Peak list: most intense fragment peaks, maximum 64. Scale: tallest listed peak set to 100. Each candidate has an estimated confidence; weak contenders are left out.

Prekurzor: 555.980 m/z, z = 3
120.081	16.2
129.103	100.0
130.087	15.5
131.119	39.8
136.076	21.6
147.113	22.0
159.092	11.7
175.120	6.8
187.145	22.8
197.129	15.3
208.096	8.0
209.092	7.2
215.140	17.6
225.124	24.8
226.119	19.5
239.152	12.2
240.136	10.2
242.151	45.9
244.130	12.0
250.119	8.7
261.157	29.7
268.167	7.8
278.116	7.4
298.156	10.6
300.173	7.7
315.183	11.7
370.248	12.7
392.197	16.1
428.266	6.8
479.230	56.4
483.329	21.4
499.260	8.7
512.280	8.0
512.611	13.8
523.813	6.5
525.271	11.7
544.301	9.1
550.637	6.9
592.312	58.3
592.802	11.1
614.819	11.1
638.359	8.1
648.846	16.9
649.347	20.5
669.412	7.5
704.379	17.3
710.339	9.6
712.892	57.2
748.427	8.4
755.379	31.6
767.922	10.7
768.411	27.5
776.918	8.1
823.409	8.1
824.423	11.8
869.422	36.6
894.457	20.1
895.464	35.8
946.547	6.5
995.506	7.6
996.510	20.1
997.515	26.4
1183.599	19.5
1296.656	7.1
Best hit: LQKIWKNYLSMNK (almost certain, 99%)
Elemental formula: C77H124N20O19S
Calculated monoisotopic mass: 1664.9072 Da
Share of listed intensity explained: 65%
Backbone bonds with an ion: 12 of 12
From protein: Beta-galactoside alpha-2,6-sialyltransferase 1 (ST6GAL1, P15907)
Taxon: Homo sapiens
Residues whose order the peaks leave open: none
What each peak is:
129.103,y1-H2O
130.087,y1-NH3
136.076,immonium Y
147.113,y1
159.092,immonium W
225.124,b2-NH3
242.151,b2
244.130,y2-NH3
250.119,int NY-CO
261.157,y2
278.116,int NY
300.173,int IW
315.183,int WK
370.248,b3
392.197,y3
428.266,int KIW
479.230,y4
483.329,b4
499.260,y8^2
592.312,y5
648.846,y10^2
649.347,y10^2 M+1
669.412,b5
704.379,y11-NH3^2
712.892,y11^2
755.379,y6
767.922,y12-H2O^2
768.411,y12-NH3^2
776.918,y12^2
869.422,y7
997.515,y8
1183.599,y9

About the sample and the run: Sample organism: Homo sapiens. Protein digestion was performed with trypsin. The experiment used HCD for fragmentation.